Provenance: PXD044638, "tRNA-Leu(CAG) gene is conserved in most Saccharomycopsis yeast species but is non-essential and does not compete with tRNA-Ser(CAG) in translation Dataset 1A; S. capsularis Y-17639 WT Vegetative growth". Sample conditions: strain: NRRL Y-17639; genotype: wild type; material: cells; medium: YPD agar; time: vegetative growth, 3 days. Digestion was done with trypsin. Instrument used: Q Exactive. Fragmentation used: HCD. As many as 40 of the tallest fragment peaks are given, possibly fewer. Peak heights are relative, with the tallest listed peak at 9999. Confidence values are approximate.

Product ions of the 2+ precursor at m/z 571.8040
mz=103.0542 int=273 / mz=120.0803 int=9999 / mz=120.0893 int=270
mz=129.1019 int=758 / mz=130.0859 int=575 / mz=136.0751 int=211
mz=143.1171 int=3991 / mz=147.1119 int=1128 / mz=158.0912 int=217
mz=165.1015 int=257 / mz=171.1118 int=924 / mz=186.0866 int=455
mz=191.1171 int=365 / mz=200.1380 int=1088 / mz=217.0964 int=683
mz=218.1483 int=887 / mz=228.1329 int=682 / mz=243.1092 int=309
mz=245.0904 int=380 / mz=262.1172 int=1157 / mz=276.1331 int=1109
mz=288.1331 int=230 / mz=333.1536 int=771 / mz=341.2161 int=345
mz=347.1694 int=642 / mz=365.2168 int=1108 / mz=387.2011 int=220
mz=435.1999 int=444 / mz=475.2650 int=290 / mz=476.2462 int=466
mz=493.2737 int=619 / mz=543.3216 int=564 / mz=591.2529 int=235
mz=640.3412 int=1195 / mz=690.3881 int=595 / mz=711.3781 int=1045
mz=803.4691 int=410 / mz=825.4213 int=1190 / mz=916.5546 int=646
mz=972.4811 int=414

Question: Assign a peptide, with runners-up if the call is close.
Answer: GLFNAFQFAK [99%]

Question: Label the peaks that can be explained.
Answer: 120.08 = imm. F, 129.10 = y1-H2O+, 130.09 = y1-NH3+, 143.12 = a2+, 147.11 = y1+, 158.09 = internal NA-CO, 171.11 = b2+, 186.09 = internal NA, 200.14 = y2-H2O+, 218.15 = y2+, 262.12 = internal FN, 276.13 = internal FQ, 333.15 = internal FNA, 347.17 = internal AFQ, 365.22 = y3+, 475.27 = y4-H2O+, 476.25 = y4-NH3+, 493.27 = y4+, 640.34 = y5+, 711.38 = y6+, 825.42 = y7+, 972.48 = y8+

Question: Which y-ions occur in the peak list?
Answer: y1, y2, y3, y4, y5, y6, y7 and y8.

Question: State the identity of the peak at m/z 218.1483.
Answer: The peak at m/z 218.1483 belongs to y2+, i.e. the last 2 residues (AK), charge 1+.

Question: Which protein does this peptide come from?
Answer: Coatomer subunit zeta (DASC09_056680, A0AAV5QU86, Saccharomycopsis crataegensis), residues 175 to 184.

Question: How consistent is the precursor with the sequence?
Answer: By calculation the m/z is 571.8033, which means an error of +1.2 ppm.